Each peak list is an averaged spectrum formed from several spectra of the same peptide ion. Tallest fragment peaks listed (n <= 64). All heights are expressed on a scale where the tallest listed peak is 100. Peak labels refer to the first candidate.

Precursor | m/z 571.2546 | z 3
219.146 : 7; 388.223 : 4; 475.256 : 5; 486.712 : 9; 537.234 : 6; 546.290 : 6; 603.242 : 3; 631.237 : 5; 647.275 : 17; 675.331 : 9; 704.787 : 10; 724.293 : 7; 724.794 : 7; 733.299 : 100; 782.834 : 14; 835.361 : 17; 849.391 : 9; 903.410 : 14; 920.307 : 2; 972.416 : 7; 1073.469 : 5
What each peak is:
m/z 733.299: y14²⁺
m/z 835.361: y8
m/z 647.275: y12²⁺
m/z 782.834: y15²⁺
m/z 704.787: y13²⁺
m/z 486.712: y9²⁺
m/z 675.331: y7
m/z 972.416: y9
m/z 219.146: a2
m/z 724.794: y14-H2O²⁺ isotope
m/z 724.293: y14-H2O²⁺
m/z 546.290: y6
m/z 537.234: y10²⁺
m/z 1073.469: y10
m/z 475.256: y5
m/z 388.223: y4
Possible peptides:
1) FVGDGYTHC[+57.0215]EASGVGR: 99%
Elemental formula: C72H106N22O25S

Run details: Sample source (organism): Zea mays. Method used for fragmentation: CID.